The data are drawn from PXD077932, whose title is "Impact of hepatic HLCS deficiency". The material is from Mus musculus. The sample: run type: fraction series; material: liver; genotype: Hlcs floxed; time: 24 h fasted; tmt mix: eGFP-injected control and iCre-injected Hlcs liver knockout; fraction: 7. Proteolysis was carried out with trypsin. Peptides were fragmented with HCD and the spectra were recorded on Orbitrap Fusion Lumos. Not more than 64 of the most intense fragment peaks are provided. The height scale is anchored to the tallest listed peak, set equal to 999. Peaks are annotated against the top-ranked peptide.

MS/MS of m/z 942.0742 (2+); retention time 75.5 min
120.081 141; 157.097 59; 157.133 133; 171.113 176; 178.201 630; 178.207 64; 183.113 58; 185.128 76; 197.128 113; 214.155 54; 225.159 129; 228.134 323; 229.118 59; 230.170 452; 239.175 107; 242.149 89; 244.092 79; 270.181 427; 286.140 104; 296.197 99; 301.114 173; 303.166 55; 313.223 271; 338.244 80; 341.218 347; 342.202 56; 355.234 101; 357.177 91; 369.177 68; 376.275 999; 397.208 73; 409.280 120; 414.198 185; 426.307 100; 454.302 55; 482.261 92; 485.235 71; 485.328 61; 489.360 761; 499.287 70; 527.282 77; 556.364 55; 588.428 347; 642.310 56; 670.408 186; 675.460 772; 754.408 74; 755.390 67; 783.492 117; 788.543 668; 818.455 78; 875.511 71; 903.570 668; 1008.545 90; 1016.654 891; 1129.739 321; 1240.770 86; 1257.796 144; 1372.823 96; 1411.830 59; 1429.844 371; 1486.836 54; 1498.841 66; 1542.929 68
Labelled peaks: 376.28 y1 +K[+229.1629]; 489.36 y2 +I; 588.43 y3 +V; 675.46 y4 +S; 788.54 y5 +L; 903.57 y6 +D; 1016.65 y7 +L; 1129.74 y8 +I; 1257.80 y9 +Q; 1372.82 y10 +D; 1429.84 y11 +G; 1542.93 y12 +I; 171.11 b2 +IG; 270.18 b3 +V; 341.22 b4 +A; 454.30 b5 +I; 754.41 b8 +GDQ; 556.36 y8-H2O 2+; 1240.77 y9-NH3; 1411.83 y11-H2O; 313.22 a4; 426.31 a5; 157.10 GV internal; 157.13 AI-CO internal; 185.13 AI internal; 214.16 QI-CO internal; 228.13 GVA internal; 229.12 LD internal; 242.15 QI internal; 244.09 DQ internal; 286.14 IGD internal; 301.11 GDQ internal; 342.20 ILD internal; 355.23 QIL internal; 357.18 DQI internal; 414.20 IGDQ internal; 230.17 intact tag
Peptide call: IGVAIGDQILDLSVIK[+229.1629]
Est. probability: 0.99
Theoretical neutral mass: 1882.1342 Da
Share of listed intensity explained: 77%
Bond coverage: 14 of 15
From protein: Fumarylacetoacetase (Fah, P35505)
Protein's organism: Mus musculus